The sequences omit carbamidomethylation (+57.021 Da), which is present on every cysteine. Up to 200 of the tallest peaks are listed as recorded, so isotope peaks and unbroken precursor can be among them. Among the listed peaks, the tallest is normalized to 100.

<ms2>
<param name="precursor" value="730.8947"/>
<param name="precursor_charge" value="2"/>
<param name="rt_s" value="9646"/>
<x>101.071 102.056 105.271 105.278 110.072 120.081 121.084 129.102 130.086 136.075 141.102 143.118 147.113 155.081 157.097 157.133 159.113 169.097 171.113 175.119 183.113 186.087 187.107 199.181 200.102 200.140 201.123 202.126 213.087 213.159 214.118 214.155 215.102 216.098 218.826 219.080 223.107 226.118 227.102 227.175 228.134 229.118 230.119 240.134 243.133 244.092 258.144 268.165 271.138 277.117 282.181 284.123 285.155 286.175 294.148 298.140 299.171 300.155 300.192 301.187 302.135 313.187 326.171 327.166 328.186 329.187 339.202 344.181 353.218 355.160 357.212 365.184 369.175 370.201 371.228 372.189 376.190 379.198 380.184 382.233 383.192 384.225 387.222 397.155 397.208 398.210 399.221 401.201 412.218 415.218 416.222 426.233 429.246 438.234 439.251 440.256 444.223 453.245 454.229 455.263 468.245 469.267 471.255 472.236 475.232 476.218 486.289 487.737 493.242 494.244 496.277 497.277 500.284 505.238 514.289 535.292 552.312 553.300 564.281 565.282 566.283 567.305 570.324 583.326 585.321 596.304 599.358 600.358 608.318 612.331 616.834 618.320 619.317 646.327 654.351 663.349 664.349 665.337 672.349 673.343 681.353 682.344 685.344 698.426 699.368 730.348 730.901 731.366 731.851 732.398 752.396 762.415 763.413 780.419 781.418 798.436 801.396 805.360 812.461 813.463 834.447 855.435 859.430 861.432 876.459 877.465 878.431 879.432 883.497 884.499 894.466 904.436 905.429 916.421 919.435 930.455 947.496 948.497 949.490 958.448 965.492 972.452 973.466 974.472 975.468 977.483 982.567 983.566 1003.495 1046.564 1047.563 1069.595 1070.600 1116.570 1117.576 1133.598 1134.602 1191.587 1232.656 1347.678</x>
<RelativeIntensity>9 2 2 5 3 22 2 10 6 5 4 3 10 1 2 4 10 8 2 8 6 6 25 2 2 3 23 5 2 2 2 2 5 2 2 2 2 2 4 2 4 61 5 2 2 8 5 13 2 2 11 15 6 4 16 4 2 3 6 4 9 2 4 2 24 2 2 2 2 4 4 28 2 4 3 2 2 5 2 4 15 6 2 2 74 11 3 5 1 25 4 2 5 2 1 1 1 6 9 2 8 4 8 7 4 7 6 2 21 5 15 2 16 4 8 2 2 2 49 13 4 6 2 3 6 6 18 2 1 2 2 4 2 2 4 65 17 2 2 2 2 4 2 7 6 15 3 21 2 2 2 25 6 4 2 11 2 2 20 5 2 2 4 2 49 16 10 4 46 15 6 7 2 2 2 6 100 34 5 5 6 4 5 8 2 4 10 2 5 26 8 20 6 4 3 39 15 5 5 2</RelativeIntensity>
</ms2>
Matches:
* LDVSVANVVAQAM[Oxidation]K	high
Modified residues: oxidation on M13
Formula: C62H109N17O21S
Mass error: +3.0 ppm
Cleavages seen: 12 of 13
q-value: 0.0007
Precursor neutral mass: 1459.775 Da
Assignments: 101.071 = Q immonium, 129.102 = y1-H2O, 130.086 = y1-NH3, 143.118 = VA-CO internal, 147.113 = y1, 159.113 = VS-CO internal, 169.097 = VS-H2O internal, 171.113 = VA internal, 186.087 = AN internal, 187.107 = VS internal, 200.102 = AQ internal, 201.123 = a2, 202.126 = a2 M+1, 214.118 = NV internal, 215.102 = DV internal, 219.080 = AM[Oxidation] internal, 229.118 = b2, 230.119 = b2 M+1, 240.134 = SVA-H2O internal, 258.144 = SVA internal, 268.165 = VSV-H2O internal, 271.138 = AQA internal, 284.123 = DVS-H2O internal, 285.155 = VAN internal, 286.175 = VSV internal, 294.148 = y2, 299.171 = VAQ internal, 300.192 = a3, 301.187 = y3-CH4SO, 302.135 = DVS internal, 313.187 = NVV internal, 328.186 = b3, 329.187 = b3 M+1, 357.212 = VSVA internal, 365.184 = y3, 372.189 = SVAN internal, 384.225 = VANV internal, 387.222 = a4, 397.208 = b4-H2O, 398.210 = b4-H2O M+1, 401.201 = DVSV internal, 415.218 = b4, 416.222 = b4 M+1, 429.246 = y4-CH4SO, 475.232 = y4-H2O, 476.218 = y4-NH3, 486.289 = a5, 493.242 = y4, 494.244 = y4 M+1, 496.277 = b5-H2O, 497.277 = b5-H2O M+1, 500.284 = y5-CH4SO, 514.289 = b5, 564.281 = y5, 565.282 = y5 M+1, 566.283 = y5 M+2, 567.305 = y11(2+), 585.321 = b6, 608.318 = y12-NH3(2+), 616.834 = y12(2+), 646.327 = y6-NH3, 663.349 = y6, 664.349 = y6 M+1, 681.353 = b7-H2O, 682.344 = b7-NH3, 699.368 = b7, 762.415 = y7, 763.413 = y7 M+1, 780.419 = b8-H2O, 781.418 = b8-H2O M+1, 798.436 = b8, 812.461 = y8-CH4SO, 813.463 = y8-CH4SO M+1, 859.430 = y8-NH3, 876.459 = y8, 877.465 = y8 M+1, 883.497 = y9-CH4SO, 884.499 = y9-CH4SO M+1, 947.496 = y9, 948.497 = y9 M+1, 982.567 = y10-CH4SO, 983.566 = y10-CH4SO M+1, 1046.564 = y10, 1047.563 = y10 M+1, 1069.595 = y11-CH4SO, 1070.600 = y11-CH4SO M+1, 1116.570 = y11-NH3, 1117.576 = y11-NH3 M+1, 1133.598 = y11, 1134.602 = y11 M+1, 1232.656 = y12

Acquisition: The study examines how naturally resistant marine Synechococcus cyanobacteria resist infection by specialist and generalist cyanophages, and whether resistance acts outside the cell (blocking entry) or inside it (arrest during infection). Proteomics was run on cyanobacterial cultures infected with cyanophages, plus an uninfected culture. Proteolysis was carried out with trypsin. The instrument in this experiment was Q Exactive; ions were fragmented by HCD.